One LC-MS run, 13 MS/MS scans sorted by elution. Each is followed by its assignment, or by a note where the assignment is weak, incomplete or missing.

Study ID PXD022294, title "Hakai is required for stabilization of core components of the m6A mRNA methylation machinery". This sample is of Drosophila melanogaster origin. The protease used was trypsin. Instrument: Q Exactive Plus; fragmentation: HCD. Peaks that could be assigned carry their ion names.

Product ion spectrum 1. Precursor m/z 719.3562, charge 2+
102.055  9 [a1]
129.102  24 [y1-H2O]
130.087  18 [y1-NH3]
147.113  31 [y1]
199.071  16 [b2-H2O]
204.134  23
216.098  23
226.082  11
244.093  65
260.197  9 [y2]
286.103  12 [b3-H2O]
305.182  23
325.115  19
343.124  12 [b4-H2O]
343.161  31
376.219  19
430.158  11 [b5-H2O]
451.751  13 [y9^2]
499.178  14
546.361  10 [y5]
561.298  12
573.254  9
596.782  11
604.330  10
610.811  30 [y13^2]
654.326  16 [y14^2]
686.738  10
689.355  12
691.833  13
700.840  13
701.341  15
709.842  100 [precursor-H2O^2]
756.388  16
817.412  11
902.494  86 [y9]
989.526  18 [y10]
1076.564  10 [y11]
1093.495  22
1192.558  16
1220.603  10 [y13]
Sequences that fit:
1. ESSGSSPSGDKSAIK via the M+1 peak: 0.90

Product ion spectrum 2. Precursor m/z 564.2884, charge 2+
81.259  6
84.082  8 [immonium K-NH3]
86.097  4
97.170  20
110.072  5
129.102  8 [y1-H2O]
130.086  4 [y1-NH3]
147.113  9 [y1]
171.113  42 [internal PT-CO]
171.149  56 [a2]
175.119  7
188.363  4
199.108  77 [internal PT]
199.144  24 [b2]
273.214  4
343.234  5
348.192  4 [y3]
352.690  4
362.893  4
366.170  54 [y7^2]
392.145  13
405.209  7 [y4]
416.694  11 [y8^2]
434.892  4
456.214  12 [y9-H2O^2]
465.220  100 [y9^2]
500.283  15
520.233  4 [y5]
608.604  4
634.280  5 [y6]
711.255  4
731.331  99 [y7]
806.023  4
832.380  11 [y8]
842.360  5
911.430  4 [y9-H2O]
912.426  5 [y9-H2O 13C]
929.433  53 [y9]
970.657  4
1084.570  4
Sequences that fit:
1. VVPTPNN[+0.9840]GNSK: 0.98

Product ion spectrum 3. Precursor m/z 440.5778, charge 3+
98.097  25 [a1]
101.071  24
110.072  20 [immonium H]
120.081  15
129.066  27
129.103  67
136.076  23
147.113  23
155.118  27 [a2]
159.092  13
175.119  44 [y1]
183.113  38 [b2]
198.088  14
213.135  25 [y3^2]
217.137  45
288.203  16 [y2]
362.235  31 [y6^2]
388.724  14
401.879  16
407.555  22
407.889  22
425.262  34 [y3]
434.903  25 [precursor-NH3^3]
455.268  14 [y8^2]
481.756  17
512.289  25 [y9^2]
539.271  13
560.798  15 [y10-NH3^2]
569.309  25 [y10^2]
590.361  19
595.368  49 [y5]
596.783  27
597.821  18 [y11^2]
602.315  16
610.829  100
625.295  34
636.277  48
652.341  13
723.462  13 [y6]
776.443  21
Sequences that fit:
1. [+26.0157]-VGNNADKGIHLR: 0.75

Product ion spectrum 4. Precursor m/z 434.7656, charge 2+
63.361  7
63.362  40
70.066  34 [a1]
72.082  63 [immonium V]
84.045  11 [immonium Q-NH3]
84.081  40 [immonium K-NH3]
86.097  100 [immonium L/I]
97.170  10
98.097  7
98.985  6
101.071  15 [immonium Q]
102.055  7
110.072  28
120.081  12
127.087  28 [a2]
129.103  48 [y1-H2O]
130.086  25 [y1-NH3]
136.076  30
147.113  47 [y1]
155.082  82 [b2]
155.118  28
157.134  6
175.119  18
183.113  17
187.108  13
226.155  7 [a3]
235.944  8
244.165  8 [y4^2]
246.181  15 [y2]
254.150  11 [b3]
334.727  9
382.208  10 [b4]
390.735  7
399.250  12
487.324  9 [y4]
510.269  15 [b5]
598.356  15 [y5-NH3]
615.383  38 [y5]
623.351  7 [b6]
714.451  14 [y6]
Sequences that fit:
1. [+26.0157]-AGVQQLVK: 0.85

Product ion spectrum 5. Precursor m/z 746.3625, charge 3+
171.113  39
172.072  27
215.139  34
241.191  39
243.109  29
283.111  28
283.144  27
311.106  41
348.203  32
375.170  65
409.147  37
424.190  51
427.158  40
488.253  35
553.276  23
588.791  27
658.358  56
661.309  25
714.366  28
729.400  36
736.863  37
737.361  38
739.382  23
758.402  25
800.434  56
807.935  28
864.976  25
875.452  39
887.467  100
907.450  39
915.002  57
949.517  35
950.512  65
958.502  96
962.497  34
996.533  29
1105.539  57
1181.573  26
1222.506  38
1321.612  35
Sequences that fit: unassigned

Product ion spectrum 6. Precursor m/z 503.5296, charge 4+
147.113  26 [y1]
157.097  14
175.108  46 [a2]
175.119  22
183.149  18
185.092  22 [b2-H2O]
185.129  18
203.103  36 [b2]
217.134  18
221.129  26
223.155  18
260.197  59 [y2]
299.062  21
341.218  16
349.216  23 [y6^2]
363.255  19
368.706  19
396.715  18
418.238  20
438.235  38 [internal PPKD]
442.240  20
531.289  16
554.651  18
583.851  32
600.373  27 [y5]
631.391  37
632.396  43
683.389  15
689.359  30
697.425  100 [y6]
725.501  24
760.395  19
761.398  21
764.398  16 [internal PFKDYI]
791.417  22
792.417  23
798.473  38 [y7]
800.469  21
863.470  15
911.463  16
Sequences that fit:
1. TTFPFKDYIVTPPKDLK via the M+1 peak: 0.90

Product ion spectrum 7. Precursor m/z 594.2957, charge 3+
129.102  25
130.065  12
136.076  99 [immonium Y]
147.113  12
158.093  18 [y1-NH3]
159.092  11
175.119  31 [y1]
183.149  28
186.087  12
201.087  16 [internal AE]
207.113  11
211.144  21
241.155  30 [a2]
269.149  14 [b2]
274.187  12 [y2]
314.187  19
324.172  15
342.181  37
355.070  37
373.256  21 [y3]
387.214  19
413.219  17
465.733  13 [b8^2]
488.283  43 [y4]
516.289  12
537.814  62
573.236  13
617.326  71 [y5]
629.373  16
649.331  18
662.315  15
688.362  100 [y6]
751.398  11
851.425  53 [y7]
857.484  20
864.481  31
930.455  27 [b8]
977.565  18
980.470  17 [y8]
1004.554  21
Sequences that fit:
1. [+26.0157]-ELKEGFAEYAEDVVR: 0.75

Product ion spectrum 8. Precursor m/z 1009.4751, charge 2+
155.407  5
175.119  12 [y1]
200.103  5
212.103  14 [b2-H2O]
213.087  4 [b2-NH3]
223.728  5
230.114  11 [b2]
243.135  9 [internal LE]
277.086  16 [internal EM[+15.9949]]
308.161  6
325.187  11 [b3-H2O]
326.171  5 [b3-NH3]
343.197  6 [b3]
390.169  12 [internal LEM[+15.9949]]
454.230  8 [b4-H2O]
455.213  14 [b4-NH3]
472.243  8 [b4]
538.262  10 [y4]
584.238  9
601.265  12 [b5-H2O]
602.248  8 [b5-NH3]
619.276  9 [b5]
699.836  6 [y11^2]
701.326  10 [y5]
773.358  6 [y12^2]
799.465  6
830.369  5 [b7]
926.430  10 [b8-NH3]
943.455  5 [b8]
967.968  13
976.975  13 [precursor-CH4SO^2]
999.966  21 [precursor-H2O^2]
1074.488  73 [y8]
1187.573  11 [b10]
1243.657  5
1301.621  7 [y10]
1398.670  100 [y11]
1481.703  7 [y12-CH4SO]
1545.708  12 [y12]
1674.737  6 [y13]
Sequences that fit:
1. QTLEM[+15.9949]PNLPFEYSFER via the M+1 peak: 0.99

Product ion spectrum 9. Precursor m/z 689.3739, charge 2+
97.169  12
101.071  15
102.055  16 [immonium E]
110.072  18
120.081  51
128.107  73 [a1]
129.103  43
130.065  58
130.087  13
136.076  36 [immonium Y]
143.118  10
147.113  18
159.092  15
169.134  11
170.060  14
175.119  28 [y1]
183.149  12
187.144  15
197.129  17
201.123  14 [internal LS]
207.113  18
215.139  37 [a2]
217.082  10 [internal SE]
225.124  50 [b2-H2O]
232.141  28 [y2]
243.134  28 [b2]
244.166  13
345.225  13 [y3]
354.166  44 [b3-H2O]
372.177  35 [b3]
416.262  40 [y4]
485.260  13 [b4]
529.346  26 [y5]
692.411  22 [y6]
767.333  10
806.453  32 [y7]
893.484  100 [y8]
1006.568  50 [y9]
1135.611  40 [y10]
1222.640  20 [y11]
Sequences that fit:
1. [+42.0106]-LSELSNYIALGR: 0.85

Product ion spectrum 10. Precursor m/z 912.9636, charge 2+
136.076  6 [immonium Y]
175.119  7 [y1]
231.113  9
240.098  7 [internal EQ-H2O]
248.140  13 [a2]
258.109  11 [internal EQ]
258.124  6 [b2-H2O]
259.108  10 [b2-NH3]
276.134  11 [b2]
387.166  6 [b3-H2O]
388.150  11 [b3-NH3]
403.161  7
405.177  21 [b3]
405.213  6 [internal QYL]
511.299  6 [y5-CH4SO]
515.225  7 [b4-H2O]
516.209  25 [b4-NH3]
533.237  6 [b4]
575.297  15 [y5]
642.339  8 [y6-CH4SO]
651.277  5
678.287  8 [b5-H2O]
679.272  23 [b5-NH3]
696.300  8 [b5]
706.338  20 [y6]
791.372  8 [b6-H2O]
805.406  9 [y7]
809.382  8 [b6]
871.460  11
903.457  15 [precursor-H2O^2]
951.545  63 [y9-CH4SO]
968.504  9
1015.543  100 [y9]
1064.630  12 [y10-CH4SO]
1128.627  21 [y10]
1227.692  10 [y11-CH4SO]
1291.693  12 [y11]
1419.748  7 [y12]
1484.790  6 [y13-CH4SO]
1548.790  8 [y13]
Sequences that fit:
1. QFEQYLPLVMGPVM[+15.9949]R via the M+1 peak: 0.98

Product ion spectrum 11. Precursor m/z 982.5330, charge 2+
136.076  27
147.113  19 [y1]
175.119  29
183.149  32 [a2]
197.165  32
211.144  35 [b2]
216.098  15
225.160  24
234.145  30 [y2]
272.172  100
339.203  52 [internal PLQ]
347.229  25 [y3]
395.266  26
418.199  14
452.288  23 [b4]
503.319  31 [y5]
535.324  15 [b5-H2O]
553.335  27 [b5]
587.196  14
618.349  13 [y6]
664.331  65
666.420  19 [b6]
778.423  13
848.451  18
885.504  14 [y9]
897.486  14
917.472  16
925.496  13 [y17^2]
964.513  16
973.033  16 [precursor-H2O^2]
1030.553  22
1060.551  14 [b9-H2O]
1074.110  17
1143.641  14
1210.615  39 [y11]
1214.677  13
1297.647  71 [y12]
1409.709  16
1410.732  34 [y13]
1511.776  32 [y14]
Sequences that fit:
1. LPLQTLSC[+125.0477]PPGLDGVISK via the M+1 peak: 0.95

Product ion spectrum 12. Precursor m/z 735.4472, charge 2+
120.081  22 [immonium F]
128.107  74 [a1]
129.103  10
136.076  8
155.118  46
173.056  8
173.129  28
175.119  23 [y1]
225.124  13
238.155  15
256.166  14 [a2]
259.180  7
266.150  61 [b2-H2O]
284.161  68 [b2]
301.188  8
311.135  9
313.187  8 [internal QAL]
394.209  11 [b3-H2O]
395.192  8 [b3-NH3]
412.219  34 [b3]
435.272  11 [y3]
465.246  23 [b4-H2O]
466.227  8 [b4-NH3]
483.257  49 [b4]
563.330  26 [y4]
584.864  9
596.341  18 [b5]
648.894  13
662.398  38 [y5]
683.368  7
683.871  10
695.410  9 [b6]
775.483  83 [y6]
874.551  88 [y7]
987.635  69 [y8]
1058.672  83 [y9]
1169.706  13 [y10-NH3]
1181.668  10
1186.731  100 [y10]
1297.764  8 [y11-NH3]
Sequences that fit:
1. [+42.0106]-LQQALVLVQFLR: 0.55

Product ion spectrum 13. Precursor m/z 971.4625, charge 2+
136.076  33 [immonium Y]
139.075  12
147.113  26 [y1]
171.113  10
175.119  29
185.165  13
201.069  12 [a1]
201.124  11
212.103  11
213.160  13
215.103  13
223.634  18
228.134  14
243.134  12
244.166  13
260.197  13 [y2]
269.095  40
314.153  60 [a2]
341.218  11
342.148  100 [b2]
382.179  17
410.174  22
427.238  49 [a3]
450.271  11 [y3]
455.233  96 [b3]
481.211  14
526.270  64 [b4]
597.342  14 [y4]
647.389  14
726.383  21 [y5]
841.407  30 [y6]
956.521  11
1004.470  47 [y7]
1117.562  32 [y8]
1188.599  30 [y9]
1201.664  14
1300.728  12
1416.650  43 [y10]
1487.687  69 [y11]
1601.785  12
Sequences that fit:
1. C[+125.0477]LIAC[+125.0477]ALYDEFW[+3.9949]LK: 0.90